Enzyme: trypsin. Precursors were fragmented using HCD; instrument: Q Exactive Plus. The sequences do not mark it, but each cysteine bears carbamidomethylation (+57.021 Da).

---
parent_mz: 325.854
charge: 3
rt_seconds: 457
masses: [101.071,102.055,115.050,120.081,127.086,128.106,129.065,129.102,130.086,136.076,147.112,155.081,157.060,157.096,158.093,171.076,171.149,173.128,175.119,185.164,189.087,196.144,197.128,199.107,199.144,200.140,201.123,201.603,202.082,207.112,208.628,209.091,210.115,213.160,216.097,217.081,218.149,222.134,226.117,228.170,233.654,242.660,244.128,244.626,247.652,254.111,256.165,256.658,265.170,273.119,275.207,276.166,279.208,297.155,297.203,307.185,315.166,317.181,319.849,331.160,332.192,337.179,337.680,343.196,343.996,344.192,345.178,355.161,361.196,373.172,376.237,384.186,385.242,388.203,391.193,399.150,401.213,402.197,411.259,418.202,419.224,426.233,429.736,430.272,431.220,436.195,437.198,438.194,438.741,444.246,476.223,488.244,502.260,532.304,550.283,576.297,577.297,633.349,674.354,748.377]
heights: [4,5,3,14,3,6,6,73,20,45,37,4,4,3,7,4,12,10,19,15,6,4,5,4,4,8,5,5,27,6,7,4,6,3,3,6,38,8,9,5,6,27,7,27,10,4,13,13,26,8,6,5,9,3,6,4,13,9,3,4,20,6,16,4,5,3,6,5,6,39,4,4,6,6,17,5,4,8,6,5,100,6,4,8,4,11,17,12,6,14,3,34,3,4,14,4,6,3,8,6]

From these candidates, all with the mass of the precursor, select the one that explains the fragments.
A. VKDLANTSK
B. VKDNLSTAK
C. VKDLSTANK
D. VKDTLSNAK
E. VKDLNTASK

Which one? D, VKDTLSNAK. Matched b and y ions: 7 for A, 8 for B, 8 for C, 13 for D and 7 for E.

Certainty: near certain, 99%
Assigned peaks:
ion	m/z
y(4)	419.22
y(1)-H2O	129.10
y(2)	218.15
y(1)	147.11
y(3)	332.19
y(1)-NH3	130.09
b(4)	444.25
y(3)-NH3	315.17
y(6)²⁺	317.18
y(2)-H2O	200.14
y(4)-NH3	402.20
int SNA	273.12
int KDT	345.18
y(8)²⁺	438.74
y(7)	748.38
b(4)-H2O	426.23
y(4)²⁺	210.12
y(2)-NH3	201.12
y(4)-NH3²⁺	201.60
b(2)	228.17
y(5)	532.30
y(4)-H2O	401.21
b(3)	343.20
y(8)-H2O²⁺	429.74
p-H2O³⁺	319.85
y(6)	633.35